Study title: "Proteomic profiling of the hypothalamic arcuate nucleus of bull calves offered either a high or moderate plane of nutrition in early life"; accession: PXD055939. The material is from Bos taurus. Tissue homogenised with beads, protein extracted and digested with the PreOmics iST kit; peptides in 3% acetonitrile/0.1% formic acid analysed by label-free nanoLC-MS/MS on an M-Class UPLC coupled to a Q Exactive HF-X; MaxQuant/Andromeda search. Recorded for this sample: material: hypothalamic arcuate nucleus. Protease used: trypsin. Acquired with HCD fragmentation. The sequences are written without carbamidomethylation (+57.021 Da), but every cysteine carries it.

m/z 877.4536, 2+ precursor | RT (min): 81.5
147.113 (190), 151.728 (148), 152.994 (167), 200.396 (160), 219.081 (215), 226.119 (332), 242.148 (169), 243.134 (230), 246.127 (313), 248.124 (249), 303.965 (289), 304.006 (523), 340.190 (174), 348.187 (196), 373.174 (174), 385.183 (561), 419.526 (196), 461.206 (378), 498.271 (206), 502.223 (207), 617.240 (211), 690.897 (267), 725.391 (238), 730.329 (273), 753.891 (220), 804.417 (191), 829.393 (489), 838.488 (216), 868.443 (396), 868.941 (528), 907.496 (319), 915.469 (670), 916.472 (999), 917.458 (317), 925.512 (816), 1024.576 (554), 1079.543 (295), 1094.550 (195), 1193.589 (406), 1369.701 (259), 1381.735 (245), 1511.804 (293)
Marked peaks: 226.119 [b2-H2O+] | 248.124 [y2+] | 373.174 [b3+] | 385.183 [y3+] | 498.271 [y4+] | 502.223 [b4+] | 617.240 [b5+] | 725.391 [y6+] | 730.329 [b6+] | 753.891 [b13++] | 804.417 [b14++] | 829.393 [b7+] | 838.488 [y7+] | 868.443 [prec-H2O++] | 868.941 [prec-NH3++] | 907.496 [y8-H2O+] | 925.512 [y8+] | 1024.576 [y9+] | 1369.701 [b12+] | 1381.735 [y12+]
Possible peptides:
* DKEEDLVSLNILHTQ 99%
Calculated monoisotopic mass: 1752.8894 Da; Explained intensity: 50%; Backbone bonds with an ion: 11 of 14; Organism: Bos taurus; Order not shown by the fragments: D1-E3, N10-I11